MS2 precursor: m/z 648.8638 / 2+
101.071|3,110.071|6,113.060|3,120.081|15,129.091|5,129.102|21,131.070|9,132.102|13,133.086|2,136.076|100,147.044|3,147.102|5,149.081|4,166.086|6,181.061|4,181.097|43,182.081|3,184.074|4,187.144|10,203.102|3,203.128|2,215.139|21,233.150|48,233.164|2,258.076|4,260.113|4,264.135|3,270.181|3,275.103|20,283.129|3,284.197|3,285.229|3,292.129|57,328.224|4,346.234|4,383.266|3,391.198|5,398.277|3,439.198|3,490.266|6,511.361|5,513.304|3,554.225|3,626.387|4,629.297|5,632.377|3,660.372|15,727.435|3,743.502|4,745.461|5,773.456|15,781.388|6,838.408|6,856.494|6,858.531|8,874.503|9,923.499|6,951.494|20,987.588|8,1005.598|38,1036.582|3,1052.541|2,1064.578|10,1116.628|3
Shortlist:
- YQFDKVGILTL (confidence 0.99)
Theoretical neutral mass: 1295.7125 Da
Explained intensity: 66%
Bond coverage: 8 of 10
Precursor neutral mass: 1295.713 Da
Ion assignments:
immonium Q: 101.07
immonium F: 120.08
y1: 132.10
immonium Y: 136.08
y2-H2O: 215.14
y2: 233.15
a2: 264.14
int. VGI: 270.18
b2-NH3: 275.10
int. GIL: 284.20
b2: 292.13
y3-H2O: 328.22
y3: 346.23
int. VGIL: 383.27
b6(2+): 391.20
int. KVGI: 398.28
b3: 439.20
int. FDKV: 490.27
b4: 554.23
y7: 743.50
b6: 781.39
b7: 838.41
y8: 858.53
a8: 923.50
b8: 951.49
y9-H2O: 987.59
y9: 1005.60
a9: 1036.58
b9: 1064.58
y10-NH3: 1116.63

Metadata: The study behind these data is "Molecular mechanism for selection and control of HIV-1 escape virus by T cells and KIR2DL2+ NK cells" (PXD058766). The study covers Homo sapiens and Human immunodeficiency virus 1. These are peptides measured without any protease digest. Mass spectrometer: Q Exactive HF.